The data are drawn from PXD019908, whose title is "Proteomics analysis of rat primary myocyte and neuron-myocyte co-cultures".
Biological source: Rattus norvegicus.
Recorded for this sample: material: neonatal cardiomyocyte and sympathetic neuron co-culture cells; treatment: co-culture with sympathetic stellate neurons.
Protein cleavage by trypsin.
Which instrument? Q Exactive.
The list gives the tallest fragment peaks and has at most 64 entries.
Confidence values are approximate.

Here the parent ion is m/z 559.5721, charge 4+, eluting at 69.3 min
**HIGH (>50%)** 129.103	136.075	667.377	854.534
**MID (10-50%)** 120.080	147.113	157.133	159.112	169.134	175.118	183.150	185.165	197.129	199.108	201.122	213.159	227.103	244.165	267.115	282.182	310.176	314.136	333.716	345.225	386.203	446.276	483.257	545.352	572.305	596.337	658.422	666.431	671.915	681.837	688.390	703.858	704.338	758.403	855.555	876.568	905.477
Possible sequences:
#1 KQEPIAPESVSSKPVIVTGLR | almost certain
Elemental formula: C99H171N27O31; Monoisotopic mass: 2234.2634 Da; Precursor mass error: -1.8 ppm; Matched intensity: 35%; Backbone bonds with an ion: 10 of 20; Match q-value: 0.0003; Protein's organism: Rattus norvegicus; Order not shown by the fragments: K1-E3, P7-E8, S9-K13, P14-V15, I16-V17, G19-L20
Interpreted peaks:
b2-H2O 2+ 120.080
y1 175.118
int(PIA) 282.182
int(PES) 314.136
y3 345.225
b3 386.203
y4 446.276
b4 483.257
b5 596.337
y6 658.422
b6 667.377
y13 2+ 671.915
y8 854.534